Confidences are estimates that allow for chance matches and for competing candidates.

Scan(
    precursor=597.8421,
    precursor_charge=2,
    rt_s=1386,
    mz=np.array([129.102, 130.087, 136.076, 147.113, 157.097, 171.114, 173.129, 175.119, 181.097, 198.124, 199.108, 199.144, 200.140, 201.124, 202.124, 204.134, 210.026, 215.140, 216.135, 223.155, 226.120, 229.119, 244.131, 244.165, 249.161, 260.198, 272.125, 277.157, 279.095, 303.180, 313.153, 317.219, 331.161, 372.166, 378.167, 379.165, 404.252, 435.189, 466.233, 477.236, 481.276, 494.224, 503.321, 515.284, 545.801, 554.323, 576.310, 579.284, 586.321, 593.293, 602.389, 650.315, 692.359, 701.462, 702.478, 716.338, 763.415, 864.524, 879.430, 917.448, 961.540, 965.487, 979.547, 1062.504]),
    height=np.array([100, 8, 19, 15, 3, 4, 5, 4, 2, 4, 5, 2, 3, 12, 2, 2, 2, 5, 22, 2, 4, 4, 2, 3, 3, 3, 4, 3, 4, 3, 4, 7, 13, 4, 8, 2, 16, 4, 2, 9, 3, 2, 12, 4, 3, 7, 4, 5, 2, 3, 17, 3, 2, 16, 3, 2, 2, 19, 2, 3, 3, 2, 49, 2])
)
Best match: SKDYVVVSGLK
Estimated confidence: 0.99
Formula: C54H91N13O17 | Precursor error: +3.4 ppm | Share of listed intensity explained: 76% | Bond coverage: 10 of 10 | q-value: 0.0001 | Neutral mass: 1193.670 Da
Peak annotations: {"129.102": "y1-H2O", "130.087": "y1-NH3", "136.076": "immonium Y", "147.113": "y1", "171.114": "internal GL", "198.124": "b2-H2O", "199.108": "b2-NH3", "199.144": "internal VV", "216.135": "b2", "244.131": "internal KD", "260.198": "y2", "313.153": "b3-H2O", "317.219": "y3", "331.161": "b3", "378.167": "internal DYV", "404.252": "y4", "466.233": "a4", "477.236": "internal DYVV", "481.276": "y9-H2O^2", "494.224": "b4", "503.321": "y5", "554.323": "y10^2", "593.293": "b5", "602.389": "y6", "692.359": "b6", "701.462": "y7", "864.524": "y8", "961.540": "y9-H2O", "979.547": "y9"}

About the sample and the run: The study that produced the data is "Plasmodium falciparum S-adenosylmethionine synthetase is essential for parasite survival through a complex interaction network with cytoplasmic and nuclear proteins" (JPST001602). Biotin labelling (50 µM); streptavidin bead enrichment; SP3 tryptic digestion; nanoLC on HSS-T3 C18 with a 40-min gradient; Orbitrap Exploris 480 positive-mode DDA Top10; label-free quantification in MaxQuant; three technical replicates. Recorded for this sample: organism: Plasmodium falciparum; strain: NF54; extract: streptavidin pull-down of biotinylated proteins; method: nanoLC-MS/MS Orbitrap Exploris 480 DDA positive mode. The protease here was trypsin. The fragments were produced by HCD.